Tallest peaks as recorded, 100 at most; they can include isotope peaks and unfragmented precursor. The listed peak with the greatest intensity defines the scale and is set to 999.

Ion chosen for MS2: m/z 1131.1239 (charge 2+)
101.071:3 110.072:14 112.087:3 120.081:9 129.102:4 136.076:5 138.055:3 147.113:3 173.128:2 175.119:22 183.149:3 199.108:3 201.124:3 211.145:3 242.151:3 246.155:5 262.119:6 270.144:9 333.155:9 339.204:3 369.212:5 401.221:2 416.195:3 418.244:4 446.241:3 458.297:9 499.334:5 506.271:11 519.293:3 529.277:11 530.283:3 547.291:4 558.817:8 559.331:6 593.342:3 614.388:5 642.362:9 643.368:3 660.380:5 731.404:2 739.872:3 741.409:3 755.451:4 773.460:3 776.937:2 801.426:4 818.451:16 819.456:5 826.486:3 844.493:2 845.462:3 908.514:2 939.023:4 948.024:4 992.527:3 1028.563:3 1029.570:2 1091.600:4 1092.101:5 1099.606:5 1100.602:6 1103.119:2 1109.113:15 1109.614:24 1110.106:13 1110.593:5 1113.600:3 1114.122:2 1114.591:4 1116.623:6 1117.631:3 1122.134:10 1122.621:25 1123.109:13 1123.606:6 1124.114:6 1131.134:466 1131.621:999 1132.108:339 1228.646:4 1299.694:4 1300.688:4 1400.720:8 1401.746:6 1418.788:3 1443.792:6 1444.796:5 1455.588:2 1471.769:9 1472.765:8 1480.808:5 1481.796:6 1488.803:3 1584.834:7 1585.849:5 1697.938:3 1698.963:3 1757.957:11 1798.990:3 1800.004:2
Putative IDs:
* GGFALTLLATAEAARPQGLFTR (99%)
Modifications: none
Elemental formula: C102H165N29O29
Monoisotopic mass: 2260.2328 Da
Matched intensity: 31%
Cleavages seen: 11 of 21
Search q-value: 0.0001
Protein: Junctophilin-2 (Jph2, Q9ET78)
Position in protein: 195-216
Residues whose order the peaks leave open: G1-F3, T10-E12, A13-R15, P16-Q17, G18-T21
Assignments: 101.071 immonium Q, 112.087 immonium R-NH3, 120.081 immonium F, 175.119 y1, 262.119 b3, 333.155 b4, 418.244 a5, 446.241 b5, 519.293 y4-NH3, 529.277 b6-H2O, 530.283 b6-H2O M+1, 547.291 b6, 593.342 y5, 642.362 b7-H2O, 643.368 b7-H2O M+1, 660.380 b7, 755.451 b8-H2O, 773.460 b8, 801.426 y15^2, 818.451 y7, 819.456 y7 M+1, 826.486 b9-H2O, 844.493 b9, 908.514 y17^2, 1028.563 y9-NH3, 1029.570 y9-NH3 M+1, 1099.606 y10-NH3, 1100.602 y10-NH3 M+1, 1116.623 y10, 1117.631 y10 M+1, 1122.134 precursor-H2O^2, 1122.621 precursor-NH3^2, 1131.134 precursor^2, 1228.646 y11-NH3, 1299.694 y12-NH3, 1300.688 y12-NH3 M+1, 1400.720 y13-NH3, 1443.792 b15, 1444.796 b15 M+1, 1471.769 y14-NH3, 1472.765 y14-NH3 M+1, 1488.803 y14, 1584.834 y15-NH3, 1585.849 y15-NH3 M+1, 1697.938 y16-NH3, 1798.990 y17-NH3, 1800.004 y17-NH3 M+1

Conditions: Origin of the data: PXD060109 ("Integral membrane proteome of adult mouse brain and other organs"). Sampled organism(s): Mus musculus. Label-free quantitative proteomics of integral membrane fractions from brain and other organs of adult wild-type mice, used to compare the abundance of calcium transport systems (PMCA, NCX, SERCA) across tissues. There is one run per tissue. Sample details: genotype: wild type; material: skeletal muscle; extract: integral membrane fraction (carbonate-extracted); time: adult. The enzyme used for digestion was trypsin.